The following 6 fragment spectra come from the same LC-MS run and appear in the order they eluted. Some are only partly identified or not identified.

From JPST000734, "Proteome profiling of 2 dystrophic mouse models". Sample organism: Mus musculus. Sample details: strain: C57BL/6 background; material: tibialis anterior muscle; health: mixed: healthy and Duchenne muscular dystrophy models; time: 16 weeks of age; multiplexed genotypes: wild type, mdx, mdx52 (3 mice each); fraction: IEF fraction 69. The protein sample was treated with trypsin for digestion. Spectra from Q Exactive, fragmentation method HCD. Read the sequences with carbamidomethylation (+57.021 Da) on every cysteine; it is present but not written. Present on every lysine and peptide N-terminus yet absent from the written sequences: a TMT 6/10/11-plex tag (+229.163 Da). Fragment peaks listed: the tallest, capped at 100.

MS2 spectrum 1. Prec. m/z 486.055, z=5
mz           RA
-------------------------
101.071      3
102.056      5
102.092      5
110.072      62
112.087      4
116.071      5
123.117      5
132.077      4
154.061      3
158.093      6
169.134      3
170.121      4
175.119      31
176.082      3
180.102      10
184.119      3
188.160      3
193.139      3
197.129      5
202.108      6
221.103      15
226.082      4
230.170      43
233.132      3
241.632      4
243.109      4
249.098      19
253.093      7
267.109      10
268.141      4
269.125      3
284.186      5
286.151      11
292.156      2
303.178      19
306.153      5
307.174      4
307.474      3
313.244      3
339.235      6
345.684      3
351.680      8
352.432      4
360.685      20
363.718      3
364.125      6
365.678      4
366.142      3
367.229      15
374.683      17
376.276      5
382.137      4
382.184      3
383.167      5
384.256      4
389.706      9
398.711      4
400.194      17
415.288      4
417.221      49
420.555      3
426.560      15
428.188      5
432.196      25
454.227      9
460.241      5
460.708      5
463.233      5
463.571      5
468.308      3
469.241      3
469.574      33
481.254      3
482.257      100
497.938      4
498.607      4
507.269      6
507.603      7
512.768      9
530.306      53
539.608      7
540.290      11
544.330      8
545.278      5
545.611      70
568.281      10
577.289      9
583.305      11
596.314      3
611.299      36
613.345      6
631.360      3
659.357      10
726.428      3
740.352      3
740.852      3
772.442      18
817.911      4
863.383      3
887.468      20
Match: HDEHN[+0.9840]GKELDLM[+15.9949]INQR with an M+2 precursor, 0.90
PTMs: deamidation on N5 and oxidation on M12 | Explained intensity: 70%
Annotation: 101.071 [immonium Q], 102.056 [immonium E], 110.072 [immonium H], 112.087 [immonium R-17], 158.093 [y1-17], 175.119 [y1], 184.119 [b1^2], 230.170 [cleaved tag], 241.632 [b2^2], 243.109 [internal NQ], 249.098 [internal EH-18], 253.093 [internal HN[+0.9840]], 267.109 [internal EH], 286.151 [y2-17], 303.178 [y2], 306.153 [b3^2], 307.474 [b6^3], 339.235 [a1], 364.125 [internal DEH-18], 365.678 [b4-18^2], 367.229 [b1], 374.683 [b4^2], 382.137 [internal DEH], 400.194 [y3-17], 415.288 [internal GK], 417.221 [y3], 426.560 [b7^3], 432.196 [b5^2], 460.708 [b6^2], 469.574 [b8^3], 482.257 [b2], 507.269 [b9^3], 507.603 [b9^3+i], 530.306 [y4], 544.330 [internal GKE], 545.611 [b10^3], 583.305 [b11^3], 611.299 [b3], 613.345 [y5-64], 659.357 [internal N[+0.9840]GKE], 726.428 [y6-64], 817.911 [b10^2], 863.383 [b5]

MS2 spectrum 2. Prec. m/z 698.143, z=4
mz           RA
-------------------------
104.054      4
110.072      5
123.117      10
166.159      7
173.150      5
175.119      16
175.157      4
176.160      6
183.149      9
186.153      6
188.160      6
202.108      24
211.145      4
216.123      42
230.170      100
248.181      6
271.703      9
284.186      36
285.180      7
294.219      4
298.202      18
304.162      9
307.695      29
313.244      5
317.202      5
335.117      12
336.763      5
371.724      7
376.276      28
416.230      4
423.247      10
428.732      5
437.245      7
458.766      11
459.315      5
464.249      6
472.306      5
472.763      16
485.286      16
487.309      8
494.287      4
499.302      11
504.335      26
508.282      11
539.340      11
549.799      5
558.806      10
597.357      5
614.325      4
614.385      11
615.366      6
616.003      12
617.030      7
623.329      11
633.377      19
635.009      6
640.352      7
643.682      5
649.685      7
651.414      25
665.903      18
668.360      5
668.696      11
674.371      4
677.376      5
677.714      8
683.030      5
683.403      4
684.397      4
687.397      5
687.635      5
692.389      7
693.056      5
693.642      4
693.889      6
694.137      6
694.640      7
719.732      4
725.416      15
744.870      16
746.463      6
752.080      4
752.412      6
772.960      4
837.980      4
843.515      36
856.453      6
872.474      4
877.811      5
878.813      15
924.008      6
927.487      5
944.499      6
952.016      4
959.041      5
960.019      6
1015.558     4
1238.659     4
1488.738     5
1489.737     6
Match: IRDQMAATEQDKTPLQ[+0.9840]QK, 0.99
PTMs: deamidation on Q16 | Explained intensity: 48%
Annotation: 104.054 [immonium M], 230.170 [cleaved tag], 307.695 [b3^2], 371.724 [b4^2], 376.276 [y1], 428.732 [b5-17^2], 437.245 [b5^2], 464.249 [b6-17^2], 472.763 [b6^2], 487.309 [y2-17], 504.335 [y2], 508.282 [b7^2], 549.799 [b8-18^2], 558.806 [b8^2], 597.357 [b3-17], 614.325 [b9-18^2], 614.385 [b3], 615.366 [y3-18], 616.003 [b12^3], 623.329 [b9^2], 633.377 [y3], 649.685 [b13^3], 651.414 [y7^2], 693.642 [precursor-18^4], 693.889 [precursor-17^4], 694.137 [precursor-17^4+i], 719.732 [b15^3], 725.416 [b4-17], 744.870 [b11^2], 746.463 [y4], 772.960 [y9^2], 843.515 [y5], 856.453 [b5-17], 927.487 [b6-17], 959.041 [y13^2], 1015.558 [b7], 1488.738 [b11], 1489.737 [b11+i]

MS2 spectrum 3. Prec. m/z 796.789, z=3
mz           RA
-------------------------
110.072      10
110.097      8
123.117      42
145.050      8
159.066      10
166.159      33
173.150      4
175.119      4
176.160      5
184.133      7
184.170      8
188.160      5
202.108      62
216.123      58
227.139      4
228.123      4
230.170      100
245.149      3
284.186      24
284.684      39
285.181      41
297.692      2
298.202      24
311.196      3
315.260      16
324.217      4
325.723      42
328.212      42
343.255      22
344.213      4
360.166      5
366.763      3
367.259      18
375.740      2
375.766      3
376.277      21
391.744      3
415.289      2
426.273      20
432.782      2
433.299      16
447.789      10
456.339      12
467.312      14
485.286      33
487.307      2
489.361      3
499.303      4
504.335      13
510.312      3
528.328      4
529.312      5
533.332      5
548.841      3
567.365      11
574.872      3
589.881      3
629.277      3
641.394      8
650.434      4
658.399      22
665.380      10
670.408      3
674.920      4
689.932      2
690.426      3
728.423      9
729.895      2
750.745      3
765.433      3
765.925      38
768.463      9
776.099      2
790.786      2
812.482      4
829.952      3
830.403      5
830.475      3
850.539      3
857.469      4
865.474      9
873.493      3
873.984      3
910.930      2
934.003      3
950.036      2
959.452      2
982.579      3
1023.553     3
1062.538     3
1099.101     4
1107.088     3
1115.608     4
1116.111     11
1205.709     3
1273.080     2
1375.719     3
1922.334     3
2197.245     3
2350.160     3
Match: LLSDATVEKDESHAGK with an M+1 precursor, 0.99
PTMs: only the fixed ones | Explained intensity: 28%
Annotation: 110.072 [immonium H], 230.170 [cleaved tag], 315.260 [a1], 343.255 [b1], 376.277 [y1], 415.289 [y2-18], 433.299 [y2], 456.339 [b2], 487.307 [y3-17], 504.335 [y3], 641.394 [y4], 658.399 [b4], 665.380 [y8^2], 728.423 [y5], 729.895 [y9^2], 790.786 [precursor-17^3], 812.482 [b6-18], 829.952 [y11^2], 830.475 [b6], 857.469 [y6], 865.474 [y12^2], 873.984 [b12^2], 934.003 [b13-17^2]

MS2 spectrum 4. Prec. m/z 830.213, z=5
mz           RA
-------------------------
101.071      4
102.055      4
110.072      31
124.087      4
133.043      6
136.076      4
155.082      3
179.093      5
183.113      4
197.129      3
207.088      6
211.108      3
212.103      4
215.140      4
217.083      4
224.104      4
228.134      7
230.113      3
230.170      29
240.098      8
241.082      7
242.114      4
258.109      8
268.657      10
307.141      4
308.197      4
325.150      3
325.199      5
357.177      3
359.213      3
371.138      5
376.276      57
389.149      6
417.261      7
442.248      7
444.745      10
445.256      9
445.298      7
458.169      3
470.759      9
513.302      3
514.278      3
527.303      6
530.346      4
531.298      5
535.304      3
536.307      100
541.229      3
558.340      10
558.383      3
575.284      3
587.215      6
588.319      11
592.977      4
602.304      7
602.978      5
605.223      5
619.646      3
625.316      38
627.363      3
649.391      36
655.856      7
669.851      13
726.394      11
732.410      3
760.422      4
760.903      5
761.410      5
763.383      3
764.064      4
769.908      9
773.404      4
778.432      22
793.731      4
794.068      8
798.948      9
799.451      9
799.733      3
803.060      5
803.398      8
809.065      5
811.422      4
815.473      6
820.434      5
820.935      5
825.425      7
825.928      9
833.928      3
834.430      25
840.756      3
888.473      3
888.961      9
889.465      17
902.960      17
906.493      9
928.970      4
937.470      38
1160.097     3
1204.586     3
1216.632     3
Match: ESEKENYLSEHCPPLHIP[+15.9949]GSM[+15.9949]SEVQELCK, 0.50; alternatively ESEKENYLSEHCPP[+15.9949]LHIP[+15.9949]GSMSEVQELCK, 0.05; alternatively ESEKENYLSEHCP[+15.9949]PLHIP[+15.9949]GSMSEVQELCK, 0.05; alternatively another sequence or form, 0.40
These differ only in where the modification sits.
Annotation (top candidate): 101.071 [immonium Q], 102.055 [immonium E], 110.072 [immonium H], 133.043 [immonium C(cam)], 136.076 [immonium Y], 217.083 [internal SE], 228.134 [internal VQ], 230.113 [internal QE-28], 230.170 [cleaved tag], 240.098 [internal QE-18], 258.109 [internal QE], 268.657 [y2^2], 308.197 [internal PPL], 325.199 [y3^2], 357.177 [internal EVQ], 359.213 [b1], 376.276 [y1], 444.745 [y5-18^2], 445.256 [internal PPLH], 531.298 [b5^2], 536.307 [y2], 558.340 [internal PPLHI], 575.284 [b3], 588.319 [b6^2], 602.304 [b11^3], 649.391 [y3], 669.851 [b7^2], 726.394 [b8^2], 760.422 [y4-18], 760.903 [b9-18^2], 761.410 [y4-17], 769.908 [b9^2], 778.432 [y4], 825.425 [b10-18^2], 825.928 [b10-18^2+i], 834.430 [b10^2], 889.465 [y5-17], 902.960 [b11^2], 906.493 [y5], 1204.586 [b27^3]

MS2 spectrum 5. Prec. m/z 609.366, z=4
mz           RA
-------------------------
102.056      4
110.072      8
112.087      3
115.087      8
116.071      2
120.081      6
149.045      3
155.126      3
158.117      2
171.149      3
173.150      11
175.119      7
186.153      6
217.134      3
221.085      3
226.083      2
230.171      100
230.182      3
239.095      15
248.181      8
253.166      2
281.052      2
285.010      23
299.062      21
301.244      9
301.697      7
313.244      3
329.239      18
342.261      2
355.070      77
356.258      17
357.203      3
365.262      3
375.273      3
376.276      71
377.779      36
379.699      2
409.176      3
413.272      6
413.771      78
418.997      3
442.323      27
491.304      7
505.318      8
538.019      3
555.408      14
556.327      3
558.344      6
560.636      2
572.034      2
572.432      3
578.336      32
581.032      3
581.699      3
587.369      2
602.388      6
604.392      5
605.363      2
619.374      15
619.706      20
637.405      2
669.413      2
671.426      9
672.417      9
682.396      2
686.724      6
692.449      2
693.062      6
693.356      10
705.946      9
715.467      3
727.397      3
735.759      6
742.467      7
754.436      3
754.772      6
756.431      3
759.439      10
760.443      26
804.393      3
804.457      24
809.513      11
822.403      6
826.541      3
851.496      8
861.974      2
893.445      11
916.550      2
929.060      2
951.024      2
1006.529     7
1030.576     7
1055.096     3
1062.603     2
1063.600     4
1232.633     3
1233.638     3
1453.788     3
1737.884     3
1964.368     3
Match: VLIRDPFKLAEDSDK with an M+1 precursor, 0.99
PTMs: only the fixed ones | Explained intensity: 54%
Annotation: 102.056 [immonium E], 112.087 [immonium R-17], 120.081 [immonium F], 230.171 [cleaved tag], 301.244 [a1], 329.239 [b1], 356.258 [b4^2], 376.276 [y1], 413.771 [b5^2], 442.323 [b2], 491.304 [y2], 538.019 [b10^3], 555.408 [b3], 578.336 [y3], 581.032 [b11^3], 602.388 [internal PFK], 619.374 [b12^3], 619.706 [b12^3+i], 671.426 [internal KLAE], 682.396 [y8^2], 686.724 [b14^3], 693.356 [y4], 705.946 [b8-17^2], 715.467 [internal PFKL], 804.393 [y5-18], 804.457 [y10^2], 809.513 [b5-17], 822.403 [y5], 826.541 [b5], 861.974 [y11^2], 893.445 [y6], 1006.529 [y7]

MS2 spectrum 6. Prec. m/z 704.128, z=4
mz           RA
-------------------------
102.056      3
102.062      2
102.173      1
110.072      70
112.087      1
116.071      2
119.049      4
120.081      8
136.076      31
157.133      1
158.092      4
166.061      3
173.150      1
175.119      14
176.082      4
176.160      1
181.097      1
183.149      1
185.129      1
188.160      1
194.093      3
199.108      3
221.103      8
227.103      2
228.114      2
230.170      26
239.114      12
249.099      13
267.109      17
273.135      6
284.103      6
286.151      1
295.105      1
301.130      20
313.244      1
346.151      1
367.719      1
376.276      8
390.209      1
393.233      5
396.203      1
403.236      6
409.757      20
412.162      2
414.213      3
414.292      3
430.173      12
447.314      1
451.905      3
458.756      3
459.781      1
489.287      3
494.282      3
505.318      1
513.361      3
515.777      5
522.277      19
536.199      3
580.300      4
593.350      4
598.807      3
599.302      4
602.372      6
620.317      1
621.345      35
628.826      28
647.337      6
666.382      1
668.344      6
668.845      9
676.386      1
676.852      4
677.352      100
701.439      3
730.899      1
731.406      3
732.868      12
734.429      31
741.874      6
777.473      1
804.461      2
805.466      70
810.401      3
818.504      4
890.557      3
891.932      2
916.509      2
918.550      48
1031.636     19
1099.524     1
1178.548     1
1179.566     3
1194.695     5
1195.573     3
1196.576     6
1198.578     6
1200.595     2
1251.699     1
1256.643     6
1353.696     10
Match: YEVLALLYHEPPED[-18.0106]DKASQR, 0.75; alternatively YEVLALLYHEPPEDD[-18.0106]KASQR, 0.10
These differ only in where the modification sits.
Annotation (top candidate): 102.056 [immonium E], 110.072 [immonium H], 112.087 [immonium R-17], 136.076 [immonium Y], 157.133 [internal LA-28], 158.092 [y1-17], 175.119 [y1], 185.129 [internal LA], 199.108 [internal EP-28], 227.103 [internal EP], 230.170 [cleaved tag], 239.114 [internal HE-28], 249.099 [internal HE-18], 267.109 [internal HE], 273.135 [internal YH-28], 286.151 [y2-17], 301.130 [internal YH], 390.209 [y3], 393.233 [b1], 409.757 [y5^2], 412.162 [internal YHE-18], 414.213 [internal LYH], 430.173 [internal YHE], 451.905 [y10^3], 458.756 [y6-17^2], 494.282 [a2], 515.777 [y7^2], 522.277 [b2], 536.199 [internal PPED[-18.0106]D], 580.300 [y8^2], 593.350 [a3], 620.317 [y9-17^2], 621.345 [b3], 628.826 [y9^2], 666.382 [b9^2], 668.344 [y10-18^2], 668.845 [y10-17^2], 677.352 [y10^2], 730.899 [b10^2], 732.868 [y11-18^2], 734.429 [b4], 741.874 [y11^2], 777.473 [a5], 805.466 [b5], 810.401 [y12^2], 818.504 [y5], 890.557 [a6], 891.932 [y13^2], 916.509 [y6-17], 918.550 [b6], 1031.636 [b7], 1194.695 [b8], 1256.643 [y9], 1353.696 [y10]